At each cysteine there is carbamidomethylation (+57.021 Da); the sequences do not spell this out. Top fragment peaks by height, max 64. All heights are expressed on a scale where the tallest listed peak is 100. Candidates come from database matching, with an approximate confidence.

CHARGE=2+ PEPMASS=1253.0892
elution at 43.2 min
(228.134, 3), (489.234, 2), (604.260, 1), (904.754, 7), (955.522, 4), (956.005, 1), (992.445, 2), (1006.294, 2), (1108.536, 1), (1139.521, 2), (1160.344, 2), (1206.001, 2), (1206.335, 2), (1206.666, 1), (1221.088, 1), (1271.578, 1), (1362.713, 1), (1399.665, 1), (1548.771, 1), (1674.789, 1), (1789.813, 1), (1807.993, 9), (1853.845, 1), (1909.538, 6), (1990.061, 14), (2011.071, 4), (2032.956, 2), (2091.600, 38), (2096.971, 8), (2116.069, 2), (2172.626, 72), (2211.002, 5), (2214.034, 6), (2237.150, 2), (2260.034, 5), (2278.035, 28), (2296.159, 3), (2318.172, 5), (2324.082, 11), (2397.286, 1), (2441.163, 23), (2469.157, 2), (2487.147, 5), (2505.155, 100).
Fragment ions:
1271.578  y9
1399.665  y10 +K
1674.789  y12 +FQ
1789.813  y13 +D
2278.035  y17
1139.521  y17²⁺
228.134  b2 +VQ
1362.713  b11
1548.771  b12 +W
2211.002  b17
2324.082  b18 +L
2214.034  y17-CH4SO
2260.034  y17-H2O
1221.088  precursor-CH4SO²⁺
2505.155  precursor
Best hit: VQPYLDDFQKKWQEEM(ox)ELY
Confidence in the match: confident
Elemental formula: C115H165N25O36S | Error: +2.7 ppm | Share of listed intensity explained: 43% | Cleavages seen: 9 of 18 | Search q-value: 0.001 | Protein: Apolipoprotein A-I (APOA1, P02647) | Residues: 121-139 | Organism: Homo sapiens | Precursor neutral mass: 2504.164 Da | Residues whose order the peaks leave open: V1-Q2, P3-D6, F8-Q9, Q13-E17

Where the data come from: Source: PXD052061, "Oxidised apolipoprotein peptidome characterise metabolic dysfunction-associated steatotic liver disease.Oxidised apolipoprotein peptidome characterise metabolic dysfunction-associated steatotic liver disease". The sample was taken from Homo sapiens. Sample details: material: serum. Data were acquired on peptides that had not been treated with a protease. Acquired on Q Exactive.